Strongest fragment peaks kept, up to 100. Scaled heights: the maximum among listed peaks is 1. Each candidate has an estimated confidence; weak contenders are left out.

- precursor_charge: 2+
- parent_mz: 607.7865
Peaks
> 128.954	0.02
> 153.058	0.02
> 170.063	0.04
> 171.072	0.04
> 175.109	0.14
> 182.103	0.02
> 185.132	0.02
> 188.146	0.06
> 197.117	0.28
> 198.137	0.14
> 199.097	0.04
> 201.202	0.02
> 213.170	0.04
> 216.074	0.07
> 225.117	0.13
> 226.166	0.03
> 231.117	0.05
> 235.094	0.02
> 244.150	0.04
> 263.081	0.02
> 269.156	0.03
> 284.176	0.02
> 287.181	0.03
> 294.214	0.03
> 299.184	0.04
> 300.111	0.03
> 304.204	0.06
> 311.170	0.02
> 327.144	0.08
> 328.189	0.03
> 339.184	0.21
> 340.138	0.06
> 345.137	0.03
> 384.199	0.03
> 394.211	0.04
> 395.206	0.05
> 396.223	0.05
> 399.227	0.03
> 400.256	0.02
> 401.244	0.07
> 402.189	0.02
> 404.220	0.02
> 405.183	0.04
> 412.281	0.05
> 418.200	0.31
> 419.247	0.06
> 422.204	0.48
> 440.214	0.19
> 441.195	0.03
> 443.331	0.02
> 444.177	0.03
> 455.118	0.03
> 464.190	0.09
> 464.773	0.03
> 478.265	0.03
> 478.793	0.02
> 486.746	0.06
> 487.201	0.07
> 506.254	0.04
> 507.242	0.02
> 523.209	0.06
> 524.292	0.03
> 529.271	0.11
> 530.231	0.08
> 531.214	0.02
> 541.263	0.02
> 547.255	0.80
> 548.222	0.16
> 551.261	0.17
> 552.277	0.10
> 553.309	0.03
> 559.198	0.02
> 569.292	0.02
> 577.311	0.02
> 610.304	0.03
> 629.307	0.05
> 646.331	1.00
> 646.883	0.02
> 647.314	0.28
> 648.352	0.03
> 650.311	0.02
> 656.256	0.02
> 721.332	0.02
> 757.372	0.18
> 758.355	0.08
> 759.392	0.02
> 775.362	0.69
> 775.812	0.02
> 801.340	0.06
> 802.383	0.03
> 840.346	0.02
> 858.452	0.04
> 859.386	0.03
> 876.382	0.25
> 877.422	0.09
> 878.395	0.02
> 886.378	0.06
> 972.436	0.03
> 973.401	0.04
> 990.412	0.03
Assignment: [Gln->pyro-Glu]-QINTEVENER
Chance of being right: 99%
Next best: none
Elemental formula: C49H79N15O21 | Calculated monoisotopic mass: 1213.5575 Da | Error: +0.8 ppm | Bonds covered: 7 of 9 | Protein's organism: Trichodesmium erythraeum | Observed mass: 1213.558 Da | Order taken from the database: N8-R10
Matched peaks: [(646.33, "y(5)"), (547.26, "y(4)"), (775.36, "y(6)"), (422.20, "b(4)-H2O"), (418.20, "y(3)"), (876.38, "y(7)"), (440.21, "b(4)"), (757.37, "y(6)-H2O"), (551.26, "b(5)-H2O"), (225.12, "b(2)"), (552.28, "y(9)²⁺"), (758.36, "y(6)-NH3"), (530.23, "y(4)-NH3"), (487.20, "y(8)-NH3²⁺"), (629.31, "y(5)-NH3"), (973.40, "y(8)-NH3"), (345.14, "internal NTE"), (972.44, "y(8)-H2O"), (990.41, "y(8)"), (859.39, "y(7)-NH3"), (311.17, "a(3)"), (650.31, "b(6)-H2O")]

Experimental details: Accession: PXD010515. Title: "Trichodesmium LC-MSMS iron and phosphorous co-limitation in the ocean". The sample is from Trichodesmium erythraeum IMS101. Conditions of this sample: strain: IMS101. Digestion protease: trypsin. These spectra were measured on Orbitrap Fusion.